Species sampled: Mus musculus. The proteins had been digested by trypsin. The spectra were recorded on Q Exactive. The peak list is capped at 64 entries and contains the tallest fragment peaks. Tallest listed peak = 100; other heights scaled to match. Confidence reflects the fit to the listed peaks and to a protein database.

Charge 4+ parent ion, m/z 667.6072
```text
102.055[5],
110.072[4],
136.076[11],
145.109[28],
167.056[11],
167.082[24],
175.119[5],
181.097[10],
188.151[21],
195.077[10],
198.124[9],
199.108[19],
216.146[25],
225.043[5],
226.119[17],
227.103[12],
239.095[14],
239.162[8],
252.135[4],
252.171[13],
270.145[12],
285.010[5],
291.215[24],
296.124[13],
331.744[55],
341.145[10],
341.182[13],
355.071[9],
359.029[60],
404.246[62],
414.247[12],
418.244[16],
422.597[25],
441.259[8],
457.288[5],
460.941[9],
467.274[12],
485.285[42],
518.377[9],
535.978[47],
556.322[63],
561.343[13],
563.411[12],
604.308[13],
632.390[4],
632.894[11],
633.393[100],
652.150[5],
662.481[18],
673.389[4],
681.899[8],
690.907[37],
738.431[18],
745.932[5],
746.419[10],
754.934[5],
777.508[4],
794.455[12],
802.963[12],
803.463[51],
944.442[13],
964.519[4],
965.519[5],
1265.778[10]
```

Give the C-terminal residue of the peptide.
K = lysine.

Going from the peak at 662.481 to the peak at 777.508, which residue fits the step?
The residue matching the gap of 115.027 is aspartate (D), residue mass 115.027.

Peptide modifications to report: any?
Yes - an iTRAQ 4-plex tag on the N-terminus, phosphorylation on S7, an iTRAQ 4-plex tag on K14, an iTRAQ 4-plex tag on K18 and an iTRAQ 4-plex tag on K19.

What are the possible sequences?
[iTRAQ4plex]-APTAALS[Phospho]PEPQDSK[iTRAQ4plex]EDVK[iTRAQ4plex]K[iTRAQ4plex] - firm, 99%

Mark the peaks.
immonium E at 102.055, tag ion at 145.109, PT-H2O internal at 181.097, a1 at 188.151, PQ-CO internal at 198.124, PT internal at 199.108, b1 at 216.146, PQ internal at 226.119, PE internal at 227.103, PTA-H2O internal at 252.135, PTA internal at 270.145, y1 at 291.215, y3 2+ at 331.744, PQD internal at 341.145, PTAA internal at 341.182, b3 at 414.247, y7 3+ at 422.597, a4 at 457.288, y8 3+ at 460.941, b4-H2O at 467.274, b4 at 485.285, y10 3+ at 535.978, b5 at 556.322, y2 at 563.411, DSK[iTRAQ4plex]E internal at 604.308, y7 2+ at 633.393, y3 at 662.481, y8-H2O 2+ at 681.899, y8 2+ at 690.907, b7-H3PO4 at 738.431, y9-H2O 2+ at 745.932, y9-NH3 2+ at 746.419, y9 2+ at 754.934, y4 at 777.508, y10-H2O 2+ at 794.455, y10 2+ at 803.463, b9-H3PO4 at 964.519, b9-H3PO4 isotope at 965.519, y7 at 1265.778

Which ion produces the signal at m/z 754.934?
Identity of m/z 754.934: y9 2+ - the last 9 residues (QDSKEDVKK), charge 2+.

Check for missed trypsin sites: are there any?
The enzyme failed to cut after K14 and K18, giving a count of 2.

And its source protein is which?
Scaffold attachment factor B1 (Safb, D3YXK2), residues 360 to 378 (shared; other genes: 2).